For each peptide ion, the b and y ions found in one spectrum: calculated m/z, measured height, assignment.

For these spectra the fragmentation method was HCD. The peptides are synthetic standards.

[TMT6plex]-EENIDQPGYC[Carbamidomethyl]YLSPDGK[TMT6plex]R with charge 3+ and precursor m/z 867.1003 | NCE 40
{175.119, 32} = y1;{295.203, 46} = y3++;{359.213, 25} = b1;{401.243, 7} = y5++;{444.759, 6} = y6++;
{488.255, 28} = b2;{501.301, 3} = y7++;{582.832, 3} = y8++;{589.398, 61} = y3;{602.298, 63} = b3;
{662.848, 3} = y9++;{704.425, 3} = y4;{715.382, 31} = b4;{744.379, 2} = y10++;{772.890, 2} = y11++;
{801.478, 18} = y5;{821.416, 13} = y12++;{830.409, 100} = b5;{885.446, 2} = y13++;{888.510, 20} = y6;
{942.959, 2} = y14++;{958.468, 58} = b6;{1001.594, 11} = y7;{1055.521, 2} = b7;{1056.523, 2} = y16++;
{1112.542, 13} = b8;{1164.657, 9} = y8;{1324.688, 8} = y9;{1544.773, 4} = y11;{1641.826, 7} = y12

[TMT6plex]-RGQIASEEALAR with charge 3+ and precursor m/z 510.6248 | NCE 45
{175.119, 80} = y1;{193.639, 10} = b1++;{222.150, 9} = b2++;{246.156, 18} = y2;{286.179, 29} = b3++;
{342.721, 15} = b4++;{359.240, 13} = y3;{378.240, 18} = b5++;{386.271, 6} = b1;{421.756, 20} = b6++;
{430.277, 47} = y4;{443.293, 33} = b2;{486.277, 57} = b7++;{550.799, 100} = b8++;{559.320, 37} = y5;
{571.351, 13} = b3;{586.317, 29} = b9++;{642.859, 3} = b10++;{684.435, 7} = b4;{688.362, 25} = y6;
{755.473, 4} = b5;{775.394, 45} = y7;{842.505, 4} = b6;{846.432, 31} = y8;{959.516, 3} = y9;
{971.547, 4} = b7;{1100.590, 11} = b8;{1144.596, 3} = y11;{1171.627, 4} = b9

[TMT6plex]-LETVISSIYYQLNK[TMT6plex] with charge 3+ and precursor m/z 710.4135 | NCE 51
{343.254, 23} = b1;{376.276, 27} = y1;{472.297, 51} = b2;{490.319, 41} = y2;{573.345, 96} = b3;
{603.403, 19} = y3;{672.413, 100} = b4;{731.461, 4} = y4;{785.497, 27} = b5;{872.529, 13} = b6;
{894.525, 3} = y5;{959.561, 5} = b7